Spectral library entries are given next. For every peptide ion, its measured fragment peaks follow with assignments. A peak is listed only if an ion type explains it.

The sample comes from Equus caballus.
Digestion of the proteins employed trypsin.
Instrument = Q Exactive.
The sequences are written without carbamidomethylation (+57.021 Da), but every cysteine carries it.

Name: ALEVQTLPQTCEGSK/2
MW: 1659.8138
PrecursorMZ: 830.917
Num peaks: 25
101.071 69 imm(Q)
102.056 98 imm(E)
129.102 114 y1-H2O
133.043 87 imm(C(cam))
147.113 55 y1
157.134 612 a2
185.129 792 b2
212.103 108 internal QT-H2O
226.119 134 internal PQ
228.134 91 internal VQ
230.113 80 internal QT
243.134 85 internal LE
291.167 161 y3
314.171 435 b3
327.166 92 internal PQT
413.238 79 b4
580.239 140 y5
616.240 79 internal PQTCE
681.287 236 y6
809.346 63 y7
888.391 75 y8-H2O
906.398 999 y8
1019.483 123 y9
1120.528 156 y10
1231.569 89 y11-NH3
Est. probability: 99%